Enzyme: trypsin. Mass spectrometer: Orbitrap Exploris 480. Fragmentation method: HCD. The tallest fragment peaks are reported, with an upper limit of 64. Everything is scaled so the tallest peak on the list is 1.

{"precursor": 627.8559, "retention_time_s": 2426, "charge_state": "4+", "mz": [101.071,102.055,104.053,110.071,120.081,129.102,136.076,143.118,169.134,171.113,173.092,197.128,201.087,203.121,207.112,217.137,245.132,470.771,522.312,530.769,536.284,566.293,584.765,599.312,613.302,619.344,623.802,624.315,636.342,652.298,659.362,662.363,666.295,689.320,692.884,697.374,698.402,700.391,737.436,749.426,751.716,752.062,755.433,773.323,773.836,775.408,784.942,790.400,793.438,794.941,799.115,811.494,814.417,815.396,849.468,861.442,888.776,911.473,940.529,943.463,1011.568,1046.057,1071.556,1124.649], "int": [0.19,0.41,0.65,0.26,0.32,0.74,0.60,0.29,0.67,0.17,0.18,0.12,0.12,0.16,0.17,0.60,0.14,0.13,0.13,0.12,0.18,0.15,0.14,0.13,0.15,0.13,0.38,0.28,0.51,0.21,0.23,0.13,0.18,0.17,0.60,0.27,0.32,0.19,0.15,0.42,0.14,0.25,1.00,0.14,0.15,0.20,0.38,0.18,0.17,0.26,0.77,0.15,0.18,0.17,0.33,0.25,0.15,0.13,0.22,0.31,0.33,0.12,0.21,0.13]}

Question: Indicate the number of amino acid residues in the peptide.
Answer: 21 amino acid residues.

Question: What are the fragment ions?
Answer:
814.417  y6
943.463  y7 +E
1071.556  y8 +K
536.284  y8++
636.342  y10++ +SL
692.884  y11++ +L
749.426  y12++ +L
784.942  y13++ +A
849.468  y14++ +E
755.433  y19+++
799.115  y20+++ +M
245.132  b2 +LM
698.402  b6
811.494  b7 +L
940.529  b8 +E
470.771  b8++
1011.568  b9 +A
1124.649  b10 +L
129.102  y1-H2O
217.137  a2
169.134  int. PV-CO
173.092  int. EA-CO
197.128  int. PV
201.087  int. EA
102.055  Imm-E
104.053  Imm-M
120.081  Imm-F
136.076  Imm-Y

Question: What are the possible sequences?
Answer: LMTRPVLEALLSLKEYNRFSK, 0.99

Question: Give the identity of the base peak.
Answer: m/z 755.433 is identified as y19+++, representing the last 19 residues (TRPVLEALLSLKEYNRFSK), charge 3+.

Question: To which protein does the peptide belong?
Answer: Glycosyl transferase family 2 (Amuc_1582, B2ULL5), residues 162 to 182.